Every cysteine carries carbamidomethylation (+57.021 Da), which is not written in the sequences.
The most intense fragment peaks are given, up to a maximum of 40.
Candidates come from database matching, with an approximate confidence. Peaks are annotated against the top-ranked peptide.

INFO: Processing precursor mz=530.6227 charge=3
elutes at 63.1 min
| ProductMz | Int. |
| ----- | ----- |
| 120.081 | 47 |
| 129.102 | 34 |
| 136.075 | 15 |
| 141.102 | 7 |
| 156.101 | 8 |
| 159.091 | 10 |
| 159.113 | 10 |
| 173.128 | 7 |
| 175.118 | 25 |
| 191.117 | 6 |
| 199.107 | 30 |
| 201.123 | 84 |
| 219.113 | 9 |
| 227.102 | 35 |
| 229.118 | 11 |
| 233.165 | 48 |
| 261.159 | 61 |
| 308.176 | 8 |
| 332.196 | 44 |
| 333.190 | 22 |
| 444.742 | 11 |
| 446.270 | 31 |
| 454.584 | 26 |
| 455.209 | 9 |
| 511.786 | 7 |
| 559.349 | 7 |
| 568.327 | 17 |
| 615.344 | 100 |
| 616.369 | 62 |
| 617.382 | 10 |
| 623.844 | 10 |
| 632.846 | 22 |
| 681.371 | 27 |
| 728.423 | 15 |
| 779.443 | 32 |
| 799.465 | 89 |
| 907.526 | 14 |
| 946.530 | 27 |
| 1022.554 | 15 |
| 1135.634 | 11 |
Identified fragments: 175.118: y1, 333.190: y3, 446.270: y4, 559.349: y5, 616.369: y6, 779.443: y7, 907.526: y8, 1022.554: y9, 511.786: y9²⁺, 1135.634: y10, 568.327: y10²⁺, 632.846: y11²⁺, 681.371: y12²⁺, 454.584: y12³⁺, 229.118: b2, 455.209: b4, 623.844: y11-H2O²⁺, 201.123: a2, 136.075: Y immonium
Plausible peptides:
#1 DIPELDKYGIISAR 99%
Modifications: none; Explained intensity: 42%; Bond coverage: 11 of 13; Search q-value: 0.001; Order not fixed by the main ion series: D1-I2, S12-A13

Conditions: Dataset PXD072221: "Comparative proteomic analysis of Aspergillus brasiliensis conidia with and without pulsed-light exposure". The sample originates from Aspergillus brasiliensis CBS 101740. Recorded for this sample: strain: CBS 101740; material: conidia; treatment: pulsed light; dose: 1.24 J/cm2. The sample was digested using trypsin. MS/MS acquired on Q Exactive HF.